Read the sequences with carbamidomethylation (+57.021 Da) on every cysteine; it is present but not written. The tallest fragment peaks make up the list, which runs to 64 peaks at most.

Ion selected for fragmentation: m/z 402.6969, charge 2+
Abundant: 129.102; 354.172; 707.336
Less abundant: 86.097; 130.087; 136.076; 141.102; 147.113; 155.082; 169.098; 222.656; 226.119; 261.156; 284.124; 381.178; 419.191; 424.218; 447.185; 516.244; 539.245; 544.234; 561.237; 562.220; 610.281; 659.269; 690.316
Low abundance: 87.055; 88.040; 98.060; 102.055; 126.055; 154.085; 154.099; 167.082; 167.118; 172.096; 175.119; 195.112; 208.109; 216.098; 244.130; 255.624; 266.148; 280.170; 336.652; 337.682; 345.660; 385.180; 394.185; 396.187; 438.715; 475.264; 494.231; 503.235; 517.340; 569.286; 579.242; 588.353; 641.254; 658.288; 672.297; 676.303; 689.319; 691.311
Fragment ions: y1+ +K = 147.113; y2+ +N = 261.156; y3+ +Y = 424.218; y4+ +D = 539.245; y5+ +A = 610.281; y6+ +P = 707.336; y6++ = 354.172; b2+ +PP = 195.112; b3+ +A = 266.148; b4+ +D = 381.178; b5+ +Y = 544.234; b6+ +N = 658.288; y1-H2O+ = 129.102; y1-NH3+ = 130.087; y2-NH3+ = 244.130; y6-H2O+ = 689.319; y6-NH3+ = 690.316; y6-NH3++ = 345.660; b6-NH3+ = 641.254; a2+ = 167.118; a5+ = 516.244; parent-NH3++ = 394.185; int PA-CO = 141.102; int PA = 169.098; int PAD = 284.124; int PADY = 447.185; imm. N = 87.055; imm. D = 88.040; imm. Y = 136.076
Interpretation: PPADYNK (prob. 99%)
Modifications: none; Elemental formula: C36H53N9O12; Calculated monoisotopic mass: 803.3814 Da; Precursor mass error: -2.6 ppm; Source protein: Vitellogenin (RvY_01073-1, A0A1D1UL42); Taxon: Ramazzottius varieornatus; Measured neutral mass: 803.379 Da; Peptide ends: one end was not made by the enzyme; Order not shown by the fragments: none

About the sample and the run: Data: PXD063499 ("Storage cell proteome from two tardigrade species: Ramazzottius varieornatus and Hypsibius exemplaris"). Species listed for the study: Ramazzottius varieornatus and Hypsibius exemplaris. Conditions of this sample: material: storage cells; treatment: starved 48 h. Protein digestion was performed with trypsin. The instrument in this experiment was Orbitrap Exploris 480; ions were fragmented by HCD.